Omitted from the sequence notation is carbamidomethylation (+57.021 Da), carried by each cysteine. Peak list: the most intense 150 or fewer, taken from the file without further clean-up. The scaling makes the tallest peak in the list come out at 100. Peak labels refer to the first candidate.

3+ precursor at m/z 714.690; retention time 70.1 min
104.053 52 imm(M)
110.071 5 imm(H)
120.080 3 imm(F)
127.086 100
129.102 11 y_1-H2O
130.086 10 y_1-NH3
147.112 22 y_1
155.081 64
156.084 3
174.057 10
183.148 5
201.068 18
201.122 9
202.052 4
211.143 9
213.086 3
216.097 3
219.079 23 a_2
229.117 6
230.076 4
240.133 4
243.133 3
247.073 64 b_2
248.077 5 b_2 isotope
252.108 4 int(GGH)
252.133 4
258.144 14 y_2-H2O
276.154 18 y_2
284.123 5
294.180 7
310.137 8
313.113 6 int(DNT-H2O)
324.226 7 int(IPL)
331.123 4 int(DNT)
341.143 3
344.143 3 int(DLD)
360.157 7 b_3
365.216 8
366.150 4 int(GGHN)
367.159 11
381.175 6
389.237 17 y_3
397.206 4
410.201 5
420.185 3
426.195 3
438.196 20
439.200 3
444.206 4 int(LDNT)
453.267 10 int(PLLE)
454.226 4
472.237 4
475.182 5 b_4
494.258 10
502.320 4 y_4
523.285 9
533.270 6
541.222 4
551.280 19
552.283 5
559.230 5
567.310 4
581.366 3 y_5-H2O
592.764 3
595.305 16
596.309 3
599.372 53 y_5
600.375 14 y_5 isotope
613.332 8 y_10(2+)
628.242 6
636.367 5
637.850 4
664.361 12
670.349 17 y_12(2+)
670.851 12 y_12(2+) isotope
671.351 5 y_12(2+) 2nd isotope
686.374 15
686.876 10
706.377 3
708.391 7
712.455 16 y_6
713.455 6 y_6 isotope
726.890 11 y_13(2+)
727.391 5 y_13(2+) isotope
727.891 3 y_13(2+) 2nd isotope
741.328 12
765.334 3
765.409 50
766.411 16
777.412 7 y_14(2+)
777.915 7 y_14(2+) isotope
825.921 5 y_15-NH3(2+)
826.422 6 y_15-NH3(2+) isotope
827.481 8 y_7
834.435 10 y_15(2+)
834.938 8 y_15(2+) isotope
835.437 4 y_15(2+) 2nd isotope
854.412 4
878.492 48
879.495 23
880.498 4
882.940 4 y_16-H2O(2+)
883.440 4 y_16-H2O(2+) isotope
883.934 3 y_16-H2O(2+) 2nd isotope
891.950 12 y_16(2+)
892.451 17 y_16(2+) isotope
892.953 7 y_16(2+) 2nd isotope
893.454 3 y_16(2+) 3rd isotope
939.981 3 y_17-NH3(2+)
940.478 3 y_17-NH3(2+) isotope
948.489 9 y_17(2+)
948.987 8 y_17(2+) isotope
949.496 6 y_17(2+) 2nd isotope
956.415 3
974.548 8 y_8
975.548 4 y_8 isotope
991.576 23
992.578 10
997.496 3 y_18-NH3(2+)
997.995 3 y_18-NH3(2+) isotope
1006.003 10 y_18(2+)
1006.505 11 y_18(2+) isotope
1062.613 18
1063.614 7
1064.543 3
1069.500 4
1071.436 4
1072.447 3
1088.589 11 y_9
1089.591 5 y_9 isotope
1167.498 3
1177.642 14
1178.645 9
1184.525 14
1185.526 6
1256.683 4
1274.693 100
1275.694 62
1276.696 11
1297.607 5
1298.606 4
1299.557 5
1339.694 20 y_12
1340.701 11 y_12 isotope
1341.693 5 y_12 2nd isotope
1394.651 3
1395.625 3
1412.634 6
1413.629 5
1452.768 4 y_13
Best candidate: MDLDNTIGGHNFDIPLLEK (confidence 99%)
PTMs: none | Monoisotopic mass: 2141.0463 Da | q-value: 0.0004 | Measured neutral mass: 2141.048 Da | Peptide ends: one end was not made by the enzyme | Order taken from the database: none

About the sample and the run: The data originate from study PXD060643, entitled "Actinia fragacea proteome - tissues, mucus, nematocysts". The sample originates from Actinia fragacea. Sample details: extract: SDT buffer protein extract, trypsin digest. Cleaved with trypsin. The mass spectrometer used for acquisition was Q Exactive HF.